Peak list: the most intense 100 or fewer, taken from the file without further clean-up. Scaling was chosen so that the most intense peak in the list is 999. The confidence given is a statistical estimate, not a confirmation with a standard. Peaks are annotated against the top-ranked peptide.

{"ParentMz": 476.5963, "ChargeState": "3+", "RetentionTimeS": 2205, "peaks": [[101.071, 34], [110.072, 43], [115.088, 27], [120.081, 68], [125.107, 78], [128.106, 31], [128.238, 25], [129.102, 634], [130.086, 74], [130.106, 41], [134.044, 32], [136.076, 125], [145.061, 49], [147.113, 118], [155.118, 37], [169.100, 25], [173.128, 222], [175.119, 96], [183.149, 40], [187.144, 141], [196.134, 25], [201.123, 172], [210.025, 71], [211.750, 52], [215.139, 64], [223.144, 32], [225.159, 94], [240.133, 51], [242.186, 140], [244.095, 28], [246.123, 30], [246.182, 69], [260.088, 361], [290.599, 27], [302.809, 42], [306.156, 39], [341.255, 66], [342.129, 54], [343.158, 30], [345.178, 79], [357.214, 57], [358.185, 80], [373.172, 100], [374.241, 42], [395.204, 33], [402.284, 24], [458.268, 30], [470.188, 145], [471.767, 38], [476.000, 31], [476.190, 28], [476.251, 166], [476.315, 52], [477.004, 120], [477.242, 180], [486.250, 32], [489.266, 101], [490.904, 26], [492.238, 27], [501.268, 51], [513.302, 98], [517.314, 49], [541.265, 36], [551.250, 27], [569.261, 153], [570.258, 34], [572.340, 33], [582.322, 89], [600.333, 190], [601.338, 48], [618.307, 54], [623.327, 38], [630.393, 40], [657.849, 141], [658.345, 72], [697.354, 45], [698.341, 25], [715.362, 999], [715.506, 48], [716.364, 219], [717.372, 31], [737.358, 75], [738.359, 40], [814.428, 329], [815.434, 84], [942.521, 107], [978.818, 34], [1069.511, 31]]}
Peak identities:
ion	m/z
y1	147.113
y2	246.182
y3	374.241
y4	489.266
y5	618.307
y6	715.362
y6^2	358.185
y7	814.428
y8	942.521
y8^2	471.767
y12^2	657.849
b2	201.123
b4	373.172
b5	486.250
b7^2	357.214
y1-H2O	129.102
y1-NH3	130.086
y6-H2O	697.354
y6-NH3	698.341
b3-H2O	240.133
a2	173.128
a4	345.178
internal SG	145.061
internal LK	242.186
internal DQ	244.095
internal SGD	260.088
internal LKV	341.255
internal PED	342.129
internal DQV	343.158
internal PEDQ	470.188
internal PEDQV	569.261
imm(Q)	101.071
y1-H2O 13C	130.106
y12^2 13C	658.345
y6 13C	716.364
y6 13C2	717.372
y7 13C	815.434
Likeliest peptide: LSGDLKVPEDQVK, firm
PTMs: none
Molecular formula: C62H106N16O22
Calculated mass: 1426.7668 Da
Precursor mass error: +0.2 ppm
Explained intensity: 63%
Backbone bonds with an ion: 11 of 12
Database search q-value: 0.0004
Neutral mass: 1426.767 Da

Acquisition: Digestion was done with trypsin.